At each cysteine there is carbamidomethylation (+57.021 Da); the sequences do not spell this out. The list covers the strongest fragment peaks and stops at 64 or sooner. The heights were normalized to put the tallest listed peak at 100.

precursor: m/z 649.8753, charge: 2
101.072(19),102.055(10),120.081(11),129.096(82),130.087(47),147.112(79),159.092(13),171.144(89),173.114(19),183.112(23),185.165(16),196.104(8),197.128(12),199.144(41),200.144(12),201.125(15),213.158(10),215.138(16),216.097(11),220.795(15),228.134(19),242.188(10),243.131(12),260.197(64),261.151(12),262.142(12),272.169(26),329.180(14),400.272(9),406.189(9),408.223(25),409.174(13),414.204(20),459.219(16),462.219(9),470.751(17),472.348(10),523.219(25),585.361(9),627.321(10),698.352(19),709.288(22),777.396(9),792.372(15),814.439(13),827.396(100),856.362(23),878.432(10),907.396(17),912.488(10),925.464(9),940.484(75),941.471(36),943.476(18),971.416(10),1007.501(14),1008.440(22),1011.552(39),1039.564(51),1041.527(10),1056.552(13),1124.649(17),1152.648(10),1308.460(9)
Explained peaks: 147.112 is y1+ +K | 260.197 is y2+ +I | 472.348 is y4+ +LV | 585.361 is y10++ | 627.321 is b5+ | 698.352 is b6+ +A | 827.396 is b7+ +E | 414.204 is b7++ | 940.484 is b8+ +L | 470.751 is b8++ | 1039.564 is b9+ +V | 1152.648 is b10+ +I | 130.087 is y1-NH3+ | 242.188 is y2-H2O+ | 102.055 is a1+ | 912.488 is a8+ | 1011.552 is a9+ | 1124.649 is a10+
Proposed peptides:
1) ERNNLAELVIK [99%]
PTMs: none
Formula: C56H99N17O18
Calculated mass: 1297.7354 Da
Precursor error: +0.5 ppm
Share of listed intensity explained: 41%
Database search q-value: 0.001
From protein: Trigger factor (tig, Q04M73)
Location: 146-156
Precursor neutral mass: 1297.736 Da
Probably co-isolated: GAVTDFWNM[Oxidation]DK [z=2] - 228.134 is b3+ | 262.142 is y2+ | 329.180 is b4+ | 409.174 is y3+ | 523.219 is y4+ | 856.362 is y6+

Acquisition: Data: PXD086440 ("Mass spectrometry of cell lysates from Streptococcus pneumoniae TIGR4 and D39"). The study's record names Streptococcus pneumoniae TIGR4 and Streptococcus pneumoniae D39. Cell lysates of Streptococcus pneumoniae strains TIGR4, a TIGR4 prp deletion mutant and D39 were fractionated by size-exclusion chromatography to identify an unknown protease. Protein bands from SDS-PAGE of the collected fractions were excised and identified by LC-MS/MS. Sample details: strain: D39; genotype: wild type; material: cell lysate; extract: size-exclusion fractions 4-5, >10 kDa, SDS-PAGE band. Enzymatic digestion was performed using trypsin. Spectra from Q Exactive HF.